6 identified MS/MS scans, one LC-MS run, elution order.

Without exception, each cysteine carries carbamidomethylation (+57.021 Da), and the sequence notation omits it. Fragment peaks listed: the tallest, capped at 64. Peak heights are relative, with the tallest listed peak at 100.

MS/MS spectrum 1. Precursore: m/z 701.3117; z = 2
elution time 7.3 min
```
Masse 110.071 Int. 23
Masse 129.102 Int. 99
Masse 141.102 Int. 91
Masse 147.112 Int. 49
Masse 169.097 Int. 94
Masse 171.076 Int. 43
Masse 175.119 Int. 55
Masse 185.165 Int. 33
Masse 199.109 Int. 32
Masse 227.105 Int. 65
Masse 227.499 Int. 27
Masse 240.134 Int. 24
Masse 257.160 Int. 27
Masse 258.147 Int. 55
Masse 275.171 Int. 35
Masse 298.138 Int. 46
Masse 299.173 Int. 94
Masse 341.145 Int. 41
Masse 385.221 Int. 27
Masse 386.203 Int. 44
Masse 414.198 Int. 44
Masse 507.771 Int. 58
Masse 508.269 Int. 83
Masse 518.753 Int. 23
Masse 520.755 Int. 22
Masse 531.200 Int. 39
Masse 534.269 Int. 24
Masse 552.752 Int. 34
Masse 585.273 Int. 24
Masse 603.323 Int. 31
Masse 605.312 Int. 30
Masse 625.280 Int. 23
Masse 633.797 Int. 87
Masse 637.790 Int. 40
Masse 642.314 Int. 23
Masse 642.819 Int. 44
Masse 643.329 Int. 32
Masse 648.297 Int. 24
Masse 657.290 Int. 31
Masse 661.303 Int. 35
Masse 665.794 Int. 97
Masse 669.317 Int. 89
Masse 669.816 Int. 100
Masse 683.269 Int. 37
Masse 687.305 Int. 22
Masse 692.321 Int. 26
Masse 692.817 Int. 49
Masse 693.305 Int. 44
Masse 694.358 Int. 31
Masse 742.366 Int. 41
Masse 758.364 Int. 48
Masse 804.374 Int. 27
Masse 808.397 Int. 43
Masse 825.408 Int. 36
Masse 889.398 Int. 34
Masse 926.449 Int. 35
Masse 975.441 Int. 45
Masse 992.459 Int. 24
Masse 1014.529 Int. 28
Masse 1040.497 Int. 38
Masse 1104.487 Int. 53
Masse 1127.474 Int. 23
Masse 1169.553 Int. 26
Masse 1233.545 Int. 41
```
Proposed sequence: APENTM(+15.99)HAMQQK [near certain]
Modified residues: oxidation on M6
Calculated mass: 1400.6177 Da
Bonds covered: 9 of 11
Species: Bos taurus
Fragment ions: 110.07 = imm. H; 129.10 = y1-H2O; 141.10 = a2; 147.11 = y1; 169.10 = b2; 257.16 = y2-H2O; 258.15 = y2-NH3; 275.17 = y2; 298.14 = b3; 341.15 = internal PEN; 385.22 = y3-H2O; 386.20 = y3-NH3; 534.27 = y4; 552.75 = y9++; 605.31 = y5; 633.80 = y11-CH4SO++; 657.29 = y11-NH3++; 665.79 = y11++; 669.32 = precursor-CH4SO++; 669.82 = precursor-CH4SO++ iso1; 692.32 = precursor-H2O++; 692.82 = precursor-NH3++; 742.37 = y6; 825.41 = y7-CH4SO; 889.40 = y7; 926.45 = y8-CH4SO; 1040.50 = y9-CH4SO; 1104.49 = y9; 1127.47 = b10; 1233.55 = y10

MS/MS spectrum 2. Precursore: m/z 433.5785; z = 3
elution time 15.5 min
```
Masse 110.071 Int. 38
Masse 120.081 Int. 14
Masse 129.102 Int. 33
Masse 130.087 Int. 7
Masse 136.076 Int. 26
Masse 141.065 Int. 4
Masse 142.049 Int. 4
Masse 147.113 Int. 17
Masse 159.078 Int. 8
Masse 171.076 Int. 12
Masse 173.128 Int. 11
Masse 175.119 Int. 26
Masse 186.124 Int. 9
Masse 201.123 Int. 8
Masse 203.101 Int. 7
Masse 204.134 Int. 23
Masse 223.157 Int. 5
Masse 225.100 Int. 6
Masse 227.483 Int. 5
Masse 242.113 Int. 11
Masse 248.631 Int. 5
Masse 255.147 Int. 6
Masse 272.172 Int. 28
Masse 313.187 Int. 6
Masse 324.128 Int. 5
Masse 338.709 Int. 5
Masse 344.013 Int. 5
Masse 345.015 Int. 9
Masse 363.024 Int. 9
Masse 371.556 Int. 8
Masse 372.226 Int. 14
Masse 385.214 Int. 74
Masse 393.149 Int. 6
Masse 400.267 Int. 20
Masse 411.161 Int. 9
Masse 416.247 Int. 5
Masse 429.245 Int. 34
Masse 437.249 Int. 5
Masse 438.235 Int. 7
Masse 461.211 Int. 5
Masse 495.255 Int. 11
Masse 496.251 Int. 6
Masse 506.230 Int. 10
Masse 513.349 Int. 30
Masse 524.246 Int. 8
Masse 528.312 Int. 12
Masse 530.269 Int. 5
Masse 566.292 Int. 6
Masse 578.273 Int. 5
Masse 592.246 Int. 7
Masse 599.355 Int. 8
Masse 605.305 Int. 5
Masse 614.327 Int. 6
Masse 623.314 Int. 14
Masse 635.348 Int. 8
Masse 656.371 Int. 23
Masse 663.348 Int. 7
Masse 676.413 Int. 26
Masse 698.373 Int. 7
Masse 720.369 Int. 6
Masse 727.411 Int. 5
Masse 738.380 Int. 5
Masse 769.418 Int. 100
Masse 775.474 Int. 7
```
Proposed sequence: GEHSIVYLKPR [near certain]
Modified residues: none
Calculated mass: 1297.7143 Da
Bonds covered: 9 of 10
Species: Bos taurus
Fragment ions: 110.07 = imm. H; 136.08 = imm. Y; 159.08 = a2; 175.12 = y1; 255.15 = y2-NH3; 272.17 = y2; 324.13 = b3; 338.71 = y5++; 371.56 = y9+++; 393.15 = b4-H2O; 400.27 = y3; 411.16 = b4; 437.25 = internal HSIV; 496.25 = a5; 506.23 = b5-H2O; 513.35 = y4; 524.25 = b5; 605.31 = b6-H2O; 623.31 = b6; 676.41 = y5; 775.47 = y6

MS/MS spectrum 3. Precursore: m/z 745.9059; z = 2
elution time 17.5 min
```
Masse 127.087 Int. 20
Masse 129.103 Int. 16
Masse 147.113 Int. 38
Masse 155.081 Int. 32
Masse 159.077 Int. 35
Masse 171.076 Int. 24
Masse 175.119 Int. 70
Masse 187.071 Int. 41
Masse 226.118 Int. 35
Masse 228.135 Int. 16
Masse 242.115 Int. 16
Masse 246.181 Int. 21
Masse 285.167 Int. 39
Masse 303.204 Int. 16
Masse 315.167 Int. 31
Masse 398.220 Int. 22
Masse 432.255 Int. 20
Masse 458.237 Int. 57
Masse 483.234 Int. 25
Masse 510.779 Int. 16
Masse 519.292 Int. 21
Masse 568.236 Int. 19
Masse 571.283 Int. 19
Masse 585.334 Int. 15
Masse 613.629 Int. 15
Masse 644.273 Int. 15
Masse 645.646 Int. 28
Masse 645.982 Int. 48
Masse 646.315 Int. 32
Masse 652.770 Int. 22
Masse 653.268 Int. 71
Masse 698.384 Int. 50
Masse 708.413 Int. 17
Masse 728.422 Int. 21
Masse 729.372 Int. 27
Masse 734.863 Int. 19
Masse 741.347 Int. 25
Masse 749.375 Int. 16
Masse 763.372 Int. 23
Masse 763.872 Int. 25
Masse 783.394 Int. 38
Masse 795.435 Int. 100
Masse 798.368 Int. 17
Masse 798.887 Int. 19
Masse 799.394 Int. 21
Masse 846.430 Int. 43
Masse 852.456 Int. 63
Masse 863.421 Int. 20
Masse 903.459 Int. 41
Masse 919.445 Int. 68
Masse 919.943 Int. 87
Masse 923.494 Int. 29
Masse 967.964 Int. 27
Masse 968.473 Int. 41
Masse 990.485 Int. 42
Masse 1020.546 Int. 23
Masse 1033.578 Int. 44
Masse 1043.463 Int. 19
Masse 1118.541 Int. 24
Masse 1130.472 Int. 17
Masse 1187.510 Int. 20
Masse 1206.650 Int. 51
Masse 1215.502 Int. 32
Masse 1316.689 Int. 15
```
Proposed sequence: AGRPQVVPVEGPER [very likely]
Modified residues: none
Calculated mass: 1489.8001 Da
Bonds covered: 4 of 13
Species: Bos taurus
Fragment ions: 175.12 = y1; 285.17 = b3; 458.24 = y4; 708.41 = b7; 783.39 = y7; 1033.58 = b10; 1206.65 = y11; 1316.69 = b13

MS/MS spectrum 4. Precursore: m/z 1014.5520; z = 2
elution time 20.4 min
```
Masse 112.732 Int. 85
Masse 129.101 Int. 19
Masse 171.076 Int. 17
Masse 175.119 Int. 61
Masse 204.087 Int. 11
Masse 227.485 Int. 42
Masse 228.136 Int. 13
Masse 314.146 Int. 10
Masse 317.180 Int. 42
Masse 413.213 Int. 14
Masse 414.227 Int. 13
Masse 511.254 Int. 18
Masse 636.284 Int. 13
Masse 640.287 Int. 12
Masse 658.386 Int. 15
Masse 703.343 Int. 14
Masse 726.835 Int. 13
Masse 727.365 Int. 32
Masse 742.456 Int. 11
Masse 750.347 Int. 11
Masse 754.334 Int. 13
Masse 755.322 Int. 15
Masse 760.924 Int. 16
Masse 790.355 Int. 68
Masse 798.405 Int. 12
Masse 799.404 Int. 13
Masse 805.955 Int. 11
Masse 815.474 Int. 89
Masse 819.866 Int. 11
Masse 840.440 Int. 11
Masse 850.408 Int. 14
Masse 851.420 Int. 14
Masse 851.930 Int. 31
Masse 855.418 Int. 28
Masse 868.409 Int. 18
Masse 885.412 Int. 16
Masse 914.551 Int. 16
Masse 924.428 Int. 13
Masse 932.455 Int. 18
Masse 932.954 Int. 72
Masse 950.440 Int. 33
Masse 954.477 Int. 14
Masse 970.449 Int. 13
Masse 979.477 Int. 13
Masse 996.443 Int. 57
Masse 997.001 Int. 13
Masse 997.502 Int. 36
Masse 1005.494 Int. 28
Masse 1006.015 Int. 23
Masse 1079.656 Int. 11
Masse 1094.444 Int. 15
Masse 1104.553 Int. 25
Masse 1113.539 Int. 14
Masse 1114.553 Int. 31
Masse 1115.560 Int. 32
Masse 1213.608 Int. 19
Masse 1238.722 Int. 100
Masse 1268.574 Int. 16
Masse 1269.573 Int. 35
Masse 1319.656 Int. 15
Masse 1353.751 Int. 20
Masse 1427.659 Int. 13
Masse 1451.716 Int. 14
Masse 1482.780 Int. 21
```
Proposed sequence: ATSGTKEDPNLVPSITNKR [very likely]
Modified residues: none
Calculated mass: 2027.0647 Da
Bonds covered: 7 of 18
Species: Bos taurus
Fragment ions: 175.12 = y1; 790.36 = b8; 805.96 = y14++; 815.47 = y7; 914.55 = y8; 1006.02 = precursor-NH3++; 1114.55 = b11; 1115.56 = b11 iso1; 1213.61 = b12; 1238.72 = y11; 1353.75 = y12; 1482.78 = y13

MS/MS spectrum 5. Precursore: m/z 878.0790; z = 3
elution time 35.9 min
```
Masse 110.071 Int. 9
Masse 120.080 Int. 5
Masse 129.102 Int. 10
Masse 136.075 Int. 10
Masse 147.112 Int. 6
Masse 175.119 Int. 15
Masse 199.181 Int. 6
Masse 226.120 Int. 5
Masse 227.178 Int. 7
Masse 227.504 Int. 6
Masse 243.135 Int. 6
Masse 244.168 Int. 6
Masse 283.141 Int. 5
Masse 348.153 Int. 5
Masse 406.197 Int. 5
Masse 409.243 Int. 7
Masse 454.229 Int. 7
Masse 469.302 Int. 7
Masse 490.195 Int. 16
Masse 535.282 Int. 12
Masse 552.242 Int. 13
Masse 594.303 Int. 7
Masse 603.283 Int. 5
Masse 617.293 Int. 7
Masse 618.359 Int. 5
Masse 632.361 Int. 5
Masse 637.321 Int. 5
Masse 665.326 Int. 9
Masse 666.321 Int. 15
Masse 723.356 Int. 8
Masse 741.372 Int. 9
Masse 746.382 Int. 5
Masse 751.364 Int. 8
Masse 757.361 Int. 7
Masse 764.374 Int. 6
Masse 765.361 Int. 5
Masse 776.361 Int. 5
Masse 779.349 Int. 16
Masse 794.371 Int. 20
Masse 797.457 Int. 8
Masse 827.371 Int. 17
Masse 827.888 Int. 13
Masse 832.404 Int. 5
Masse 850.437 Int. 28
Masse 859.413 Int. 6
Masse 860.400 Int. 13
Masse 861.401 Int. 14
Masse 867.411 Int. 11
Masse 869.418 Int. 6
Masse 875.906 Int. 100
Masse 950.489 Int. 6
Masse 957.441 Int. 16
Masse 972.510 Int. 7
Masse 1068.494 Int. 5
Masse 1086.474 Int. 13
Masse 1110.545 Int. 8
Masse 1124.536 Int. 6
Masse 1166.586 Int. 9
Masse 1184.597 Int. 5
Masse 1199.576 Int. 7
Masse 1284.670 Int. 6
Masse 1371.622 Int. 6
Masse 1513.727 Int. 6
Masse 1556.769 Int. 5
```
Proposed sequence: TTTYTQSVPPGQGDLEYQMSTTAR [very likely]
Modified residues: none
Calculated mass: 2631.2123 Da
Bonds covered: 10 of 23
Species: Bos taurus
Fragment ions: 136.08 = imm. Y; 175.12 = y1; 283.14 = internal PGQ; 406.20 = internal LEY; 535.28 = y5; 552.24 = internal PPGQGD; 666.32 = y6; 776.36 = y7-H2O; 794.37 = y7; 827.37 = y15++; 867.41 = y16-NH3++; 875.91 = y16++; 957.44 = y8; 1068.49 = y9-H2O; 1086.47 = y9; 1199.58 = y10; 1371.62 = y12

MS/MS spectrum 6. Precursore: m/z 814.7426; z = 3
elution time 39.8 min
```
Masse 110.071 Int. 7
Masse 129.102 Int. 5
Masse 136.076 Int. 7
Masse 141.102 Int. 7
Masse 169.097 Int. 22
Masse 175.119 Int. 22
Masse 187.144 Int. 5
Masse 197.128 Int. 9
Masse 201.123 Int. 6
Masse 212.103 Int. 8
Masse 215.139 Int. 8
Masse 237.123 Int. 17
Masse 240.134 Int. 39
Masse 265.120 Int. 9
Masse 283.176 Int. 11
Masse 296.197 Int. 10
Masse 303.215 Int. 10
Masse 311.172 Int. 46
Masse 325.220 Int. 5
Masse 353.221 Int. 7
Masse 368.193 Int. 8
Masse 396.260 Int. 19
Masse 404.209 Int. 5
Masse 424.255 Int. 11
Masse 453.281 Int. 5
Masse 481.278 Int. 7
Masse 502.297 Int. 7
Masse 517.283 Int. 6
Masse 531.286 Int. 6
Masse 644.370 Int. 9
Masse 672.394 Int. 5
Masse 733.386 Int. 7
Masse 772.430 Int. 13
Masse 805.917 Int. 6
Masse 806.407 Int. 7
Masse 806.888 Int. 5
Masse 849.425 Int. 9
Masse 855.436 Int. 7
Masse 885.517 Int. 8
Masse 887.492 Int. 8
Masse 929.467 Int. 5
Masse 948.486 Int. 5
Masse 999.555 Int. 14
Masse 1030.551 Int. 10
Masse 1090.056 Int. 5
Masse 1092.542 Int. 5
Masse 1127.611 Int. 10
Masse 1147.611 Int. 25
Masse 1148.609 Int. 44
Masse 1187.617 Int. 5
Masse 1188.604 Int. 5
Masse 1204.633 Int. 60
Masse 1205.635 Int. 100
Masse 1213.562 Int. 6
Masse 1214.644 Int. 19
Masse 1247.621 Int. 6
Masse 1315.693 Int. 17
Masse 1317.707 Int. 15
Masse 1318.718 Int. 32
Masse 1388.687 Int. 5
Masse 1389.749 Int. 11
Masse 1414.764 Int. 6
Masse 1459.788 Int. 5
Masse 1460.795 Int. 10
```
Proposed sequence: TYVSLTHIGSGAYGSVCSAIDKR [very likely]
Modified residues: only the fixed ones
Calculated mass: 2441.2009 Da
Bonds covered: 7 of 22
Species: Bos taurus
Fragment ions: 110.07 = imm. H; 136.08 = imm. Y; 175.12 = y1; 237.12 = a2; 265.12 = b2; 303.22 = y2; 849.43 = y7; 948.49 = y8; 1092.54 = y10; 1187.62 = b12
Apparently also in the isolation window: APAAIGPYSQAVLVDR (2+), giving 169.10 = b2; 240.13 = b3; 311.17 = b4; 424.26 = b5; 481.28 = b6; 502.30 = y4; 887.49 = y8; 1147.61 = y10; 1204.63 = y11; 1317.71 = y12; 1459.79 = y14

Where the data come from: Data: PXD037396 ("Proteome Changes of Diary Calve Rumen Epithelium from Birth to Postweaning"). The material is from Bos taurus. Proteolysis: trypsin. MS/MS on Q Exactive HF, fragmentation by HCD.